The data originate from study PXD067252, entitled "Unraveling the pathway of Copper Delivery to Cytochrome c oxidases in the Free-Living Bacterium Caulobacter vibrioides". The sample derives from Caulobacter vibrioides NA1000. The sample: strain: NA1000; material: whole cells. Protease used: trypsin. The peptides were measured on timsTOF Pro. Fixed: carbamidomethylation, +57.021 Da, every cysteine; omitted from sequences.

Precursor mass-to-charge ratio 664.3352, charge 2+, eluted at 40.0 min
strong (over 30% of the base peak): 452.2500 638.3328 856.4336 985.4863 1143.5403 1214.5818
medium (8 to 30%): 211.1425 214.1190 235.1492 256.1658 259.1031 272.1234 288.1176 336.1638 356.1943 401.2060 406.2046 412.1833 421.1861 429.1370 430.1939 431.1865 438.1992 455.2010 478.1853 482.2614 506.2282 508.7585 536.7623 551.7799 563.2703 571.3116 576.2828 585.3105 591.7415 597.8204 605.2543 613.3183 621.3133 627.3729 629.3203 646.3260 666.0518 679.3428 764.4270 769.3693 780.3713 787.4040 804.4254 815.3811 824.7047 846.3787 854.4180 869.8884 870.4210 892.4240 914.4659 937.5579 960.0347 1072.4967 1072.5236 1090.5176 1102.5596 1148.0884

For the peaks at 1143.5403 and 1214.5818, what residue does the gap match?
The residue matching the gap of 71.0415 is alanine (A), residue mass 71.0371.

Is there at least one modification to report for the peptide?
Nope.

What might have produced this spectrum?
1) IAASEAFWFASK [99%]

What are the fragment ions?
256.1658: b3, 288.1176: int(ASE), 452.2500: y4, 536.7623: y9 2+, 563.2703: y10-H2O 2+, 621.3133: y5-NH3, 638.3328: y5, 856.4336: y7, 985.4863: y8, 1072.4967: y9, 1143.5403: y10, 1214.5818: y11

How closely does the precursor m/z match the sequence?
Error in ppm: -3.8 (calculated m/z 664.3377).